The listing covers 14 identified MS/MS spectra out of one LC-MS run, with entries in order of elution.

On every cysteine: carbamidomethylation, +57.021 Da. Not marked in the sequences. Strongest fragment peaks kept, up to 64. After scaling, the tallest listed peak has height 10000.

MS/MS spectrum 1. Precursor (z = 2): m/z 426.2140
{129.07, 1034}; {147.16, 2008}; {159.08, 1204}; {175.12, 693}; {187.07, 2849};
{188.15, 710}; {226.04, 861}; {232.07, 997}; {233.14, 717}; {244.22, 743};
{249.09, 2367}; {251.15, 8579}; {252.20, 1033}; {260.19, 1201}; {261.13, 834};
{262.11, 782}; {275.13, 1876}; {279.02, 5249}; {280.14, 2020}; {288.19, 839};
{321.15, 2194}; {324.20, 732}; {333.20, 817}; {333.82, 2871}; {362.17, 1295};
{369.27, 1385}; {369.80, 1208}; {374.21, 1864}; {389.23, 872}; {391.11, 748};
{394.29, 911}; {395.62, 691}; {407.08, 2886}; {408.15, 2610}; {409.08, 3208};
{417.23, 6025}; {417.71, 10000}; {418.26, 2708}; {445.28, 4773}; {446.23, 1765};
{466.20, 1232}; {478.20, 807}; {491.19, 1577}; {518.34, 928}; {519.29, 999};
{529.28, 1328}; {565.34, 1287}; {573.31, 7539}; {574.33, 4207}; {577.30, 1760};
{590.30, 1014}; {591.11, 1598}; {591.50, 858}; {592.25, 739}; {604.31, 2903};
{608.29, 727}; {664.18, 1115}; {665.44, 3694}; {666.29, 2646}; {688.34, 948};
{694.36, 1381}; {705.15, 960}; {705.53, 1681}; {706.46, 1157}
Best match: DYQAVQK
Reliability: strong
Not ruled out: none
Assigned peaks: 129.07 -> y1-18 | 147.16 -> y1 | 251.15 -> a2 | 275.13 -> y2 | 279.02 -> b2 | 374.21 -> y3 | 389.23 -> b3-18 | 407.08 -> b3 | 417.23 -> parent-18^2 | 445.28 -> y4 | 446.23 -> y4 M+1 | 478.20 -> b4 | 573.31 -> y5 | 577.30 -> b5 | 688.34 -> b6-17

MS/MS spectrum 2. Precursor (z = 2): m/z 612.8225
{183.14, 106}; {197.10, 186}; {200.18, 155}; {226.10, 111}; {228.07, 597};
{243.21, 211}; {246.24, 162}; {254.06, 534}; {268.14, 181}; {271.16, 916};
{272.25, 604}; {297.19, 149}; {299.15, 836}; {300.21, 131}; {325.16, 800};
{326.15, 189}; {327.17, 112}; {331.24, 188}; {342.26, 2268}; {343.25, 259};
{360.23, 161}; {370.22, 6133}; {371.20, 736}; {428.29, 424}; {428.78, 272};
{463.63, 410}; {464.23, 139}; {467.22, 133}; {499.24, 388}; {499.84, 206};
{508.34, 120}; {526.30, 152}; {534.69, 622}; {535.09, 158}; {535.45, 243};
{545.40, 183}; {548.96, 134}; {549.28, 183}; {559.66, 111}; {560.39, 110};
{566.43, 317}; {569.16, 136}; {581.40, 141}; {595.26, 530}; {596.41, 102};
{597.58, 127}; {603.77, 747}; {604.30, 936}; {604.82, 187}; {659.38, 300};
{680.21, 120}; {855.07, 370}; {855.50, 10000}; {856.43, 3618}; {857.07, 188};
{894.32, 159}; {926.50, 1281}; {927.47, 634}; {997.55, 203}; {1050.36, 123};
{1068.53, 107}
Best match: GVAAAPVNNANAR
Reliability: very strong
Not ruled out: none
Assigned peaks: 271.16 -> a4 | 299.15 -> b4 | 342.26 -> a5 | 370.22 -> b5 | 371.20 -> b5 M+1 | 428.29 -> y8^2 | 499.24 -> y10^2 | 566.43 -> b7 | 603.77 -> parent-18^2 | 659.38 -> y6 | 855.50 -> y8 | 856.43 -> y8 M+1 | 926.50 -> y9 | 927.47 -> y9 M+1 | 997.55 -> y10

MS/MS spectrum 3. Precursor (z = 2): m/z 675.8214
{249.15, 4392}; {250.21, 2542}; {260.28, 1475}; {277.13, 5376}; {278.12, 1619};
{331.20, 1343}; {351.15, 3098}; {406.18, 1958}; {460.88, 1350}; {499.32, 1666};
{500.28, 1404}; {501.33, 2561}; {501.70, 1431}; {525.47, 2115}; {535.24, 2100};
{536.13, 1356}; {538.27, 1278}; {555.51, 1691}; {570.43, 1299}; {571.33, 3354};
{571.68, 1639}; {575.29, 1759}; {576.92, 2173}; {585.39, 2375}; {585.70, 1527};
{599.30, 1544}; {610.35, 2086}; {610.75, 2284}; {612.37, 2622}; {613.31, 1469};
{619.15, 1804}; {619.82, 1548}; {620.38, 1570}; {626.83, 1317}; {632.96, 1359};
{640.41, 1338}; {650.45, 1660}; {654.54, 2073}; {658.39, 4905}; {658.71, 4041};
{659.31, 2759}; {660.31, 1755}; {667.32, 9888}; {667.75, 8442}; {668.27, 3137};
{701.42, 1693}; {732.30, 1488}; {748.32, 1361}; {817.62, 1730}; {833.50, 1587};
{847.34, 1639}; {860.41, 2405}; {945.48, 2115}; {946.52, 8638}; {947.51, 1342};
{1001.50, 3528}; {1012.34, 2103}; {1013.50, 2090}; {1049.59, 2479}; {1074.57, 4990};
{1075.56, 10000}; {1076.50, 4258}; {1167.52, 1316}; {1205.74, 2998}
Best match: IYEEDDSPAALK
Reliability: very strong
Not ruled out: none
Assigned peaks: 249.15 -> a2 | 260.28 -> y2 | 277.13 -> b2 | 331.20 -> y3 | 351.15 -> y7^2 | 406.18 -> b3 | 499.32 -> y5 | 535.24 -> b4 | 650.45 -> b5 | 667.75 -> parent-17^2 | 701.42 -> y7 | 945.48 -> y9 | 1074.57 -> y10

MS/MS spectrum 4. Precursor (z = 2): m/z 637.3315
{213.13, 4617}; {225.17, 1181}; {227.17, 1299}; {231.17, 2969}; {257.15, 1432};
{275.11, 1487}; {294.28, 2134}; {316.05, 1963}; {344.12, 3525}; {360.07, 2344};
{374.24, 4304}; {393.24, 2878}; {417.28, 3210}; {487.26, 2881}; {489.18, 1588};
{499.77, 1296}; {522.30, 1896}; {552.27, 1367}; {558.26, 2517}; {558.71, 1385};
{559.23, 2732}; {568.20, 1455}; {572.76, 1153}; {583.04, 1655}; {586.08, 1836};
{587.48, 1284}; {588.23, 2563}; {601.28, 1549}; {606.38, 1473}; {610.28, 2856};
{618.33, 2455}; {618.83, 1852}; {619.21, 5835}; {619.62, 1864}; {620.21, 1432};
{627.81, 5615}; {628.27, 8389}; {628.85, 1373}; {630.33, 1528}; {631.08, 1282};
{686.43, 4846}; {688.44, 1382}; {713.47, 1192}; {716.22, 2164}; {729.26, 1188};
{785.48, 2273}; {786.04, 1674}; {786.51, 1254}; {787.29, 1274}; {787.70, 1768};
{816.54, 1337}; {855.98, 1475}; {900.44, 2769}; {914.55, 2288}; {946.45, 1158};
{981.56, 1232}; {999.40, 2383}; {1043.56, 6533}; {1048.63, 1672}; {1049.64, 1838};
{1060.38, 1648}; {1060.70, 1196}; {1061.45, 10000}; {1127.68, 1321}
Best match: TEEEVQALVQK
Reliability: very strong
Not ruled out: none
Assigned peaks: 213.13 -> b2-18 | 231.17 -> b2 | 257.15 -> y2-18 | 275.11 -> y2 | 344.12 -> y6^2 | 360.07 -> b3 | 374.24 -> y3 | 393.24 -> y7^2 | 487.26 -> y4 | 489.18 -> b4 | 522.30 -> y9^2 | 558.26 -> y5 | 588.23 -> b5 | 628.27 -> parent-18^2 | 686.43 -> y6 | 716.22 -> b6 | 785.48 -> y7 | 900.44 -> b8 | 914.55 -> y8 | 981.56 -> b9-18 | 999.40 -> b9 | 1043.56 -> y9 | 1127.68 -> b10

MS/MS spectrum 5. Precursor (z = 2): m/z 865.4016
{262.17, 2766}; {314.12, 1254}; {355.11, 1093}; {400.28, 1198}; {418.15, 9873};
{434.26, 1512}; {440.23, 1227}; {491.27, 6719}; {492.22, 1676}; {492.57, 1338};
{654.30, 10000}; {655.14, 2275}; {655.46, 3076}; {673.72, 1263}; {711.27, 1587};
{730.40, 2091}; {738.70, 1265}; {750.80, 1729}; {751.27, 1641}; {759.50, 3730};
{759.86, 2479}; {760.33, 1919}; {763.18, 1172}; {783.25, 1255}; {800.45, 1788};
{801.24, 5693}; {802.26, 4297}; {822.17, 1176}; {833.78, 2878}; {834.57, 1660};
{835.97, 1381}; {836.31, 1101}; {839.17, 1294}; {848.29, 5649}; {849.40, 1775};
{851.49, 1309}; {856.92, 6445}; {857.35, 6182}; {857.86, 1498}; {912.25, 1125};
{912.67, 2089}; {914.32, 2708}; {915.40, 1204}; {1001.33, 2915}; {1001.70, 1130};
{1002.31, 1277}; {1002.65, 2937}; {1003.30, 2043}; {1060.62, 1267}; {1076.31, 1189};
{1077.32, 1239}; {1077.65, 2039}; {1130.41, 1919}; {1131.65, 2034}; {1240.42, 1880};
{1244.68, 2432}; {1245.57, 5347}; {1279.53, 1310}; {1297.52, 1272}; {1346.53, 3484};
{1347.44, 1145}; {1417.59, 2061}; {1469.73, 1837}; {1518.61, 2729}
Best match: IVTATNESLM[+15.9949]YGGDSR
Reliability: very strong
Not ruled out: none
Assigned peaks: 262.17 -> y2 | 314.12 -> b3 | 434.26 -> y4 | 491.27 -> y5 | 492.22 -> y5 M+1 | 654.30 -> y6 | 655.14 -> y6 M+1 | 711.27 -> b7-18 | 759.50 -> y14^2 | 783.25 -> y7-18 | 801.24 -> y7 | 857.35 -> parent-17^2 | 914.32 -> y8 | 915.40 -> y8 M+1 | 1001.33 -> y9 | 1130.41 -> y10 | 1244.68 -> y11 | 1279.53 -> b12-17

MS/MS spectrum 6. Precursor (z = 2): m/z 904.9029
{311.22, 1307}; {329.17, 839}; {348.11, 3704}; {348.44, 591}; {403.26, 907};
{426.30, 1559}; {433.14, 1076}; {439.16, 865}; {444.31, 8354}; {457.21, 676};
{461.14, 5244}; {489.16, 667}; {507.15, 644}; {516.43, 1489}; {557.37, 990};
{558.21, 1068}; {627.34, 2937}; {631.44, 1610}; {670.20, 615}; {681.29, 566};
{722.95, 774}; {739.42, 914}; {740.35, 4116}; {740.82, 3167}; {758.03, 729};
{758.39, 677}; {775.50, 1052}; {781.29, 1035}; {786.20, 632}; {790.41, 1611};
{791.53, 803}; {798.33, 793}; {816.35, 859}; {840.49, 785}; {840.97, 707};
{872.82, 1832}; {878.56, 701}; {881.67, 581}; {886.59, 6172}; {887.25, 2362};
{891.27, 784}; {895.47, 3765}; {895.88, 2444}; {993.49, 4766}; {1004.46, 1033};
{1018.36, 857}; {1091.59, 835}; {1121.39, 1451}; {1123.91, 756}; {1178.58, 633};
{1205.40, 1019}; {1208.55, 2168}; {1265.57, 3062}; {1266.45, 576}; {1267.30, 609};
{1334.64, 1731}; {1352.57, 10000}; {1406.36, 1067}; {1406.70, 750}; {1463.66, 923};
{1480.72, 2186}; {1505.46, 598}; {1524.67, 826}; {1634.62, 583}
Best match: GATVQSGSQSDCDLLDR
Reliability: very strong
Not ruled out: none
Assigned peaks: 311.22 -> b4-18 | 329.17 -> b4 | 403.26 -> y3 | 439.16 -> b5-18 | 457.21 -> b5 | 516.43 -> y4 | 631.44 -> y5 | 740.82 -> y13^2 | 790.41 -> y14^2 | 798.33 -> b9-18 | 816.35 -> b9 | 840.97 -> y15^2 | 895.47 -> parent-18^2 | 993.49 -> y8 | 1018.36 -> b11 | 1121.39 -> y9 | 1178.58 -> b12 | 1208.55 -> y10 | 1265.57 -> y11 | 1266.45 -> y11 M+1 | 1334.64 -> y12-18 | 1352.57 -> y12 | 1406.70 -> b14 | 1463.66 -> y13-17 | 1480.72 -> y13 | 1634.62 -> b16

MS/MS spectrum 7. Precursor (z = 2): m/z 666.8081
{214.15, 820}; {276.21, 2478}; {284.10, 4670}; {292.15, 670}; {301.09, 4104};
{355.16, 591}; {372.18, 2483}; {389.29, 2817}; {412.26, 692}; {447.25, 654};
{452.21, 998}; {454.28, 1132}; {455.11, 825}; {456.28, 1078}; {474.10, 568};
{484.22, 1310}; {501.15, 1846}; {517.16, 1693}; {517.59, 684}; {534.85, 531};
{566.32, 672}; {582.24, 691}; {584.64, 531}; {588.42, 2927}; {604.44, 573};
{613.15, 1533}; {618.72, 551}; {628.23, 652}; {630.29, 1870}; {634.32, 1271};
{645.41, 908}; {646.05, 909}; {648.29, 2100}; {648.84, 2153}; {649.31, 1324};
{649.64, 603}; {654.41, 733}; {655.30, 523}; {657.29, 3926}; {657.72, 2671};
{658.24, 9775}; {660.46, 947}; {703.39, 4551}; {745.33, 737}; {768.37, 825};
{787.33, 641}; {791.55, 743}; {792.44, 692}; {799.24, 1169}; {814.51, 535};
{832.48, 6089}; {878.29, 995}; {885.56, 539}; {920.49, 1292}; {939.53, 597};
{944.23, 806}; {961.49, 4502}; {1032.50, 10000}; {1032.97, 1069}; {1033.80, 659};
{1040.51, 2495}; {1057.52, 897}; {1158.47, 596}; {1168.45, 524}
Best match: WNAEEDAQLTR
Reliability: very strong
Not ruled out: none
Assigned peaks: 276.21 -> y2 | 284.10 -> b2-17 | 301.09 -> b2 | 355.16 -> b3-17 | 372.18 -> b3 | 389.29 -> y3 | 484.22 -> b4-17 | 501.15 -> b4 | 588.42 -> y5 | 613.15 -> b5-17 | 630.29 -> b5 | 658.24 -> parent-18^2 | 703.39 -> y6 | 745.33 -> b6 | 799.24 -> b7-17 | 814.51 -> y7-18 | 832.48 -> y7 | 961.49 -> y8 | 1032.50 -> y9 | 1040.51 -> b9-17 | 1057.52 -> b9 | 1158.47 -> b10

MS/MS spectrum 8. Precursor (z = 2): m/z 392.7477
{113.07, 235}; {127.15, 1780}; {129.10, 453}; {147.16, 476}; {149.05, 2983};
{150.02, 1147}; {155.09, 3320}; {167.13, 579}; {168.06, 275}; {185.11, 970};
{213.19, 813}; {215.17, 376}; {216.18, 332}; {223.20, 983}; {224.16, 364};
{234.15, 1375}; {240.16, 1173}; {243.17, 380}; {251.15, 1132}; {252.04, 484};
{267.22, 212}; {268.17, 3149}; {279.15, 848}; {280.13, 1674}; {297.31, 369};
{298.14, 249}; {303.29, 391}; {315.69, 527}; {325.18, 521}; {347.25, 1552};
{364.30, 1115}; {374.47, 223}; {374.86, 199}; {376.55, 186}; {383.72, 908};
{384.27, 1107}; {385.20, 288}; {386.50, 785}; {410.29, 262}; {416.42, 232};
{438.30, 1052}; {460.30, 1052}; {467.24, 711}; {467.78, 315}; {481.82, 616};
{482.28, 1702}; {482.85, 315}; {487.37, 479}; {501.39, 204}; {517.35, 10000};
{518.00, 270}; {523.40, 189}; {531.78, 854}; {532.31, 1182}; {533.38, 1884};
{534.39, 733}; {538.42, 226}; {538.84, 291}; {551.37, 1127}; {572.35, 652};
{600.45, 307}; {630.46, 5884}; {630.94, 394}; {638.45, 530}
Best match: GPLGLISK
Reliability: very strong
Not ruled out: none
Assigned peaks: 127.15 -> a2 | 129.10 -> y1-18 | 147.16 -> y1 | 155.09 -> b2 | 234.15 -> y2 | 240.16 -> a3 | 268.17 -> b3 | 325.18 -> b4 | 347.25 -> y3 | 364.30 -> y7^2 | 383.72 -> parent-18^2 | 410.29 -> a5 | 438.30 -> b5 | 460.30 -> y4 | 517.35 -> y5 | 523.40 -> a6 | 533.38 -> b6-18 | 534.39 -> b6-18 M+1 | 551.37 -> b6 | 630.46 -> y6 | 638.45 -> b7

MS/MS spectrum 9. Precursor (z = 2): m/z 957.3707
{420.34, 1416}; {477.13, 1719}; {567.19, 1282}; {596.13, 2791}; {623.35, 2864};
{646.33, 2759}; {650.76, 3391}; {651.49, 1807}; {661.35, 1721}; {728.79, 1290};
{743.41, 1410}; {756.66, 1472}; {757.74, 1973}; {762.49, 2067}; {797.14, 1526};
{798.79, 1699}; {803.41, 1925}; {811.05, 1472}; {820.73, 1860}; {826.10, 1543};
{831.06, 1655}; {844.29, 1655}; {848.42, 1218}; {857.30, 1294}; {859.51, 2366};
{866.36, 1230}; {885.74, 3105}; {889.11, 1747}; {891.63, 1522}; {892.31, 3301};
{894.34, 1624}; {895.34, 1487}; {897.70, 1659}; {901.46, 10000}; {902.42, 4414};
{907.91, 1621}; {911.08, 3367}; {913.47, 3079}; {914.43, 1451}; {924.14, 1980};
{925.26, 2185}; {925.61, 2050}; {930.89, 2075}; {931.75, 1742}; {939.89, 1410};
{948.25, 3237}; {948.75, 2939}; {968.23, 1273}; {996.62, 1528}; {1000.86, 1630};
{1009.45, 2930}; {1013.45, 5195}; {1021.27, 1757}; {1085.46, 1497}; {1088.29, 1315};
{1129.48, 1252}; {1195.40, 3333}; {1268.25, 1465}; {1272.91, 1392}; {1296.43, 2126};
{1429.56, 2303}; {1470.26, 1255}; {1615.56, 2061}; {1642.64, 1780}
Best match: INAGESFADDDDEDMGGR
Reliability: strong
Not ruled out: none
Assigned peaks: 420.34 -> y4 | 646.33 -> y6-18 | 762.49 -> a8 | 894.34 -> y8 | 948.25 -> parent-18^2 | 1009.45 -> y9 | 1195.40 -> y11 | 1429.56 -> y13 | 1615.56 -> y15

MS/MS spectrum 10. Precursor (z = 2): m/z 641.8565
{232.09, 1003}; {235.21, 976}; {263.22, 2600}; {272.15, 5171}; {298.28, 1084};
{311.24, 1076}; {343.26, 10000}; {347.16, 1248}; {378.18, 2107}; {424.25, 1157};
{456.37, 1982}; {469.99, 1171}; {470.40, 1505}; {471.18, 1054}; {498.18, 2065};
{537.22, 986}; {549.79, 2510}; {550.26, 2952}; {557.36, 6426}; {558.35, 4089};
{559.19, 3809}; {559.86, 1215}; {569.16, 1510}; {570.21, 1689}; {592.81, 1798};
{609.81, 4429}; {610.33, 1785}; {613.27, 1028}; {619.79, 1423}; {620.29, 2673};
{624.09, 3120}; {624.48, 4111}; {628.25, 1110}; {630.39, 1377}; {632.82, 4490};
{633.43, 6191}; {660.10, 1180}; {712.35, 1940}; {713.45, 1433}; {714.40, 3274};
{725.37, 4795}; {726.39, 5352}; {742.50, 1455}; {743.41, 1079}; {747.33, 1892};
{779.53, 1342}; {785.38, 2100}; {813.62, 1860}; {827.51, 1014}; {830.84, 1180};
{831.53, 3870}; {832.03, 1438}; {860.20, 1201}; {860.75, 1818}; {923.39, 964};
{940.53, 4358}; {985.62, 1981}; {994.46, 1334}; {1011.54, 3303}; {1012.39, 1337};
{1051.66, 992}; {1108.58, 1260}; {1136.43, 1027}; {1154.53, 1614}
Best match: ALLGDANATLAPR
Reliability: very strong
Not ruled out: none
Assigned peaks: 272.15 -> y2 | 298.28 -> b3 | 343.26 -> y3 | 456.37 -> y4 | 470.40 -> b5 | 549.79 -> y11^2 | 557.36 -> y5 | 610.33 -> y6-18 | 628.25 -> y6 | 632.82 -> parent-18^2 | 726.39 -> b8 | 742.50 -> y7 | 813.62 -> y8 | 827.51 -> b9 | 940.53 -> b10 | 985.62 -> y10 | 994.46 -> b11-17 | 1011.54 -> b11 | 1012.39 -> b11 M+1 | 1108.58 -> b12

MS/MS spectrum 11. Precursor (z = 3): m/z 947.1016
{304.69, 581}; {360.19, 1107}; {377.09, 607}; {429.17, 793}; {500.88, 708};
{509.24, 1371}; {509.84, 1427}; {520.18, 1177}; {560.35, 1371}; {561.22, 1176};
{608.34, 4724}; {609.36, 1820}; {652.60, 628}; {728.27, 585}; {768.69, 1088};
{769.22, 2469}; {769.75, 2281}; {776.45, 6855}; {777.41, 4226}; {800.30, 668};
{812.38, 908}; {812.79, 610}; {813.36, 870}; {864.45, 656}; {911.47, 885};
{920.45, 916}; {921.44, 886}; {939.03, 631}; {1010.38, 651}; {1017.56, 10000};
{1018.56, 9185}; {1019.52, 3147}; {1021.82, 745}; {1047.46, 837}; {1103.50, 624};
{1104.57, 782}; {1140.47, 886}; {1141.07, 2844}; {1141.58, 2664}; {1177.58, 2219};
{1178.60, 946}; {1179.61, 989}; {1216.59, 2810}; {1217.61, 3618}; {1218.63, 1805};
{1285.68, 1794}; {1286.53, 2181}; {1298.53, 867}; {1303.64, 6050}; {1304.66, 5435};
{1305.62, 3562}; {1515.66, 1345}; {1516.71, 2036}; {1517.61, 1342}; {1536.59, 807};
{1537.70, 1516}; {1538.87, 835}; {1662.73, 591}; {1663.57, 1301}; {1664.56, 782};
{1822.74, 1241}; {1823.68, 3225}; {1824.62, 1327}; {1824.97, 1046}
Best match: [-17.0265]-QLTPHPAASCGLSPDFCPGSPAPQHAR
Reliability: strong
Not ruled out: none
Assigned peaks: 304.69 -> y5^2 | 509.24 -> y10^2 | 560.35 -> b5 | 608.34 -> y5 | 609.36 -> y5 M+1 | 769.22 -> y14^2 | 776.45 -> y7 | 777.41 -> y7 M+1 | 812.38 -> y15^2 | 920.45 -> y9 | 1017.56 -> y10 | 1047.46 -> y20-18^2 | 1103.50 -> b11 | 1140.47 -> y22^2 | 1177.58 -> y11 | 1178.60 -> y11 M+1 | 1216.59 -> b12 | 1285.68 -> b13-18 | 1303.64 -> b13 | 1304.66 -> b13 M+1 | 1515.66 -> b15 | 1536.59 -> y14 | 1662.73 -> b16 | 1822.74 -> b17

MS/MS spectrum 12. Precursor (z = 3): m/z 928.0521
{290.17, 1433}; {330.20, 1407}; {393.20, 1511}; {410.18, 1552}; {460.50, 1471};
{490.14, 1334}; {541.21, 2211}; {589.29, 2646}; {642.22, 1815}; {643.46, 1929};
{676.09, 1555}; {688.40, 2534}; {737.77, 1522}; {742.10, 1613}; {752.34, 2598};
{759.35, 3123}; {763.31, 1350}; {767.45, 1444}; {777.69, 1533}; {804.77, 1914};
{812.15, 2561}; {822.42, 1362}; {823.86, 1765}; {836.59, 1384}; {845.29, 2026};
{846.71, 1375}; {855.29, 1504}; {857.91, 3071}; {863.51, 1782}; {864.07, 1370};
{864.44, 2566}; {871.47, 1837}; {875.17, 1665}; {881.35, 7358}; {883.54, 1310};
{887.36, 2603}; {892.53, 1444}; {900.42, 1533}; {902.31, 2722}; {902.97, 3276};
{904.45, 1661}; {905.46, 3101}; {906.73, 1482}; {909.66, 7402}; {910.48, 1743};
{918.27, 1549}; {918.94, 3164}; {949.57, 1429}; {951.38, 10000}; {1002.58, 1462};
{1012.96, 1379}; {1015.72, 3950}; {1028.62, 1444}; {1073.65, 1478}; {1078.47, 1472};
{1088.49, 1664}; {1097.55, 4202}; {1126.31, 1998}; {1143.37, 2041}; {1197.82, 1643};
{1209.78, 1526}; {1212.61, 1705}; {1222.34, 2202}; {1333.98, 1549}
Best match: SSNVNSYEPDEGDEDAADQAVEAVDR
Reliability: very strong
Not ruled out: none
Assigned peaks: 290.17 -> y2 | 589.29 -> y5 or b6 | 688.40 -> y6 | 752.34 -> b7 or y14^2 | 759.35 -> y7 | 845.29 -> y16^2 | 855.29 -> b16^2 | 881.35 -> b8 | 887.36 -> y8 | 902.97 -> y17^2 | 951.38 -> y18^2 | 1002.58 -> y9 | 1015.72 -> y19^2 | 1073.65 -> y10 | 1088.49 -> b21-18^2 or y20-18^2 | 1097.55 -> y20^2 or b21^2 | 1197.82 -> b23^2 or y22^2

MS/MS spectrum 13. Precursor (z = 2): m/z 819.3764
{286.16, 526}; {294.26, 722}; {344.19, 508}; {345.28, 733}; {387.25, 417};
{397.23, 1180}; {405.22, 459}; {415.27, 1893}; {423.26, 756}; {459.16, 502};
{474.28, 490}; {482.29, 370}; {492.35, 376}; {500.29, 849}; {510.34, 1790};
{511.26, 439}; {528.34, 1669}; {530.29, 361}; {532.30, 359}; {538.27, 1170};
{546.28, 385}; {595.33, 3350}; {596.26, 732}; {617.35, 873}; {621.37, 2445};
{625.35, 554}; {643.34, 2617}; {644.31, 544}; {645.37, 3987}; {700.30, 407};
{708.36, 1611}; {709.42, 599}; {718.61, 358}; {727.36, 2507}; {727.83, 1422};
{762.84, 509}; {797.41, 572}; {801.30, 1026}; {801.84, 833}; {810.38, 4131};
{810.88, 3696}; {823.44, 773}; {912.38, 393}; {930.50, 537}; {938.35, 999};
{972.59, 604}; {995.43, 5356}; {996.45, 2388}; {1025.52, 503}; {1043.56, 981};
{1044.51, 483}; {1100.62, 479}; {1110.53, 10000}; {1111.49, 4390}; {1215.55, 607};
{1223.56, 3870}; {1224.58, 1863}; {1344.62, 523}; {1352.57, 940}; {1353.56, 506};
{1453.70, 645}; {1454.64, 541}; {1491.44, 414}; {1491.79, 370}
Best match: LATEIDGDDLGDEFK
Reliability: very strong
Not ruled out: none
Assigned peaks: 286.16 -> b3 | 294.26 -> y2 | 387.25 -> a4 | 397.23 -> b4-18 | 405.22 -> y3-18 | 415.27 -> b4 | 423.26 -> y3 | 500.29 -> a5 | 510.34 -> b5-18 | 528.34 -> b5 | 538.27 -> y4 | 595.33 -> y5 | 596.26 -> y5 M+1 | 625.35 -> b6-18 | 643.34 -> b6 | 644.31 -> b6 M+1 | 700.30 -> b7 | 708.36 -> y6 | 709.42 -> y6 M+1 | 727.36 -> y13^2 | 762.84 -> y14^2 | 797.41 -> b8-18 | 810.38 -> parent-18^2 | 823.44 -> y7 | 912.38 -> b9-18 | 930.50 -> b9 | 938.35 -> y8 | 995.43 -> y9 | 996.45 -> y9 M+1 | 1025.52 -> b10-18 | 1043.56 -> b10 | 1044.51 -> b10 M+1 | 1100.62 -> b11 | 1110.53 -> y10 | 1111.49 -> y10 M+1 | 1215.55 -> b12 | 1223.56 -> y11 | 1224.58 -> y11 M+1 | 1344.62 -> b13 | 1352.57 -> y12 | 1353.56 -> y12 M+1 | 1453.70 -> y13 | 1454.64 -> y13 M+1 | 1491.79 -> b14

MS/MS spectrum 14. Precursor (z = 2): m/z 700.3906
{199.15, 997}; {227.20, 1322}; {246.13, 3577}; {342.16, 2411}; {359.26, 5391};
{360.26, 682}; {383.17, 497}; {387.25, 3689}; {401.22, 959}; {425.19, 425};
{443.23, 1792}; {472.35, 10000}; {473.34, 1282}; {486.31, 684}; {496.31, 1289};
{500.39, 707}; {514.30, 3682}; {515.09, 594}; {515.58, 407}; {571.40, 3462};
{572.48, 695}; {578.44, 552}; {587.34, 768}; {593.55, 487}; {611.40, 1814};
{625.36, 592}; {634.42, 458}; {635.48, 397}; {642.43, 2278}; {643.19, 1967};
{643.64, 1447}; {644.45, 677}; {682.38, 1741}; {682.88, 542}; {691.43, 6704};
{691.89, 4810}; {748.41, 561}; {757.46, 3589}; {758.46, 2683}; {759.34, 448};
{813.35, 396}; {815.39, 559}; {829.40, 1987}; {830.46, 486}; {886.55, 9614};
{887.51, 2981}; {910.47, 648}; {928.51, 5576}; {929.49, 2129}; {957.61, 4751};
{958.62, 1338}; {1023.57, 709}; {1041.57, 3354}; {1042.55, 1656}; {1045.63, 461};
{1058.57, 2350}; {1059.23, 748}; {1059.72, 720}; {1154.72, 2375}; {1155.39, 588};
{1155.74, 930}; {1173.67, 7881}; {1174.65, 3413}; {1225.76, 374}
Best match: LLDTAEDAVLLAR
Reliability: very strong
Not ruled out: none
Assigned peaks: 199.15 -> a2 | 227.20 -> b2 | 246.13 -> y2 | 342.16 -> b3 | 359.26 -> y3 | 360.26 -> y3 M+1 | 425.19 -> b4-18 | 443.23 -> b4 | 472.35 -> y4 | 473.34 -> y4 M+1 | 486.31 -> a5 | 496.31 -> b5-18 | 514.30 -> b5 | 571.40 -> y5 | 572.48 -> y5 M+1 | 587.34 -> y11^2 | 642.43 -> y6 | 691.43 -> parent-18^2 | 757.46 -> y7 | 829.40 -> b8 | 830.46 -> b8 M+1 | 886.55 -> y8 | 887.51 -> y8 M+1 | 910.47 -> b9-18 | 928.51 -> b9 | 929.49 -> b9 M+1 | 957.61 -> y9 | 958.62 -> y9 M+1 | 1023.57 -> b10-18 | 1041.57 -> b10 | 1042.55 -> b10 M+1 | 1058.57 -> y10 | 1154.72 -> b11 | 1173.67 -> y11 | 1174.65 -> y11 M+1 | 1225.76 -> b12

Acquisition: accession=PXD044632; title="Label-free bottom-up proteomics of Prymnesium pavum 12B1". The sample was prepared from Prymnesium parvum. Sample details: strain: 12B1; material: lyophilized cell pellet; extract: tryptic peptides (urea/SDS lysate). The protein sample was treated with trypsin for digestion. Instrument: Orbitrap Fusion, CID. Fragment masses are of low resolution, good to about 0.5 m/z.